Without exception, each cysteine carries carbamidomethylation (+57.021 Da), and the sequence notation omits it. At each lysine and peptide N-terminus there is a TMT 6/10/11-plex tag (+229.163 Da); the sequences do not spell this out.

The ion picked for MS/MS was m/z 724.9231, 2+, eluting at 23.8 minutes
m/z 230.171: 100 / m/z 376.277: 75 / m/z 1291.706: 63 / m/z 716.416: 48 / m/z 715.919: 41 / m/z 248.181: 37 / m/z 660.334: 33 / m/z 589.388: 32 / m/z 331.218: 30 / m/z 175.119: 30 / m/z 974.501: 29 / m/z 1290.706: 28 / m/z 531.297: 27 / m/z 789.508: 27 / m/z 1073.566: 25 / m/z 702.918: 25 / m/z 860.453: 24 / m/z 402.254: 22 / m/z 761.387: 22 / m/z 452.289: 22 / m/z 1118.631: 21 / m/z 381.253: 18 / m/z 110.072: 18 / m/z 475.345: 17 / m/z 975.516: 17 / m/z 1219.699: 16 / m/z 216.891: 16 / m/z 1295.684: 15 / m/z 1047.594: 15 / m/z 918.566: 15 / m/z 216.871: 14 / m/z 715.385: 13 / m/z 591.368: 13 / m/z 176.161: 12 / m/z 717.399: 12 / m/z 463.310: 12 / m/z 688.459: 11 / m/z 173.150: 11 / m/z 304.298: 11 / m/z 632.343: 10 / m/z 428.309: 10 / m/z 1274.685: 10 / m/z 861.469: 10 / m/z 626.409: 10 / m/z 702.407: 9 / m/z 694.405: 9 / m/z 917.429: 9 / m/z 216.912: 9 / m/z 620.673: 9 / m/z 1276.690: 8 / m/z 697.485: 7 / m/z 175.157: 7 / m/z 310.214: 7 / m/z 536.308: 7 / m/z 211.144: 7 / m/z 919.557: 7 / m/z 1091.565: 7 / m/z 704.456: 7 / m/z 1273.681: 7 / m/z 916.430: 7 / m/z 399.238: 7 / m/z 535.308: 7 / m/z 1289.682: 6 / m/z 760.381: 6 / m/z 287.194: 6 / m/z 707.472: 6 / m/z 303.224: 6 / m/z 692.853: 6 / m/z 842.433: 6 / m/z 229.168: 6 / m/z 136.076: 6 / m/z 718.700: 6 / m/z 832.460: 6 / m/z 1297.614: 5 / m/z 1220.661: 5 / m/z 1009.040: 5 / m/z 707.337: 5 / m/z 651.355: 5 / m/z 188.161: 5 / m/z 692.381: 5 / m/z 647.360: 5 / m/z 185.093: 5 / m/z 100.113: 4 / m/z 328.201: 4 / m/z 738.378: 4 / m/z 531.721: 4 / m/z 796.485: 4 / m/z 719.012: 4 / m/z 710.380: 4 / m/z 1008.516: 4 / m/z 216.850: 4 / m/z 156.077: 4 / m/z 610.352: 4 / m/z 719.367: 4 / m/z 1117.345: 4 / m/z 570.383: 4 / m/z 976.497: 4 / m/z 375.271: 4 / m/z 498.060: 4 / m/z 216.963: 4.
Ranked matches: {"TAEETVNVK": "99%"}
Calculated monoisotopic mass: 1447.8288 Da | Precursor error: +2.0 ppm | Organism: Rattus norvegicus
Fragment ions: 230.171 -> cleaved tag; 376.277 -> y1; 716.416 -> prec-NH3++; 715.919 -> prec-H2O++; 660.334 -> b4; 589.388 -> y3; 331.218 -> b1; 974.501 -> b7; 531.297 -> b3; 789.508 -> y5; 1073.566 -> b8; 860.453 -> b6; 402.254 -> b2; 761.387 -> b5; 1118.631 -> y8; 475.345 -> y2; 1047.594 -> y7; 688.459 -> y4; 632.343 -> a4; 303.224 -> a1; 842.433 -> b6-H2O; 832.460 -> a6

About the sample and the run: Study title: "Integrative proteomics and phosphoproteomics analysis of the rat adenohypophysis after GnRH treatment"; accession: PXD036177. The sample was taken from Rattus norvegicus. Experimental condition: material: adenohypophysis; multiplexed conditions: negative control and GnRH (gonadorelin) treated. The proteins had been digested by trypsin. Instrument: Q Exactive HF, HCD.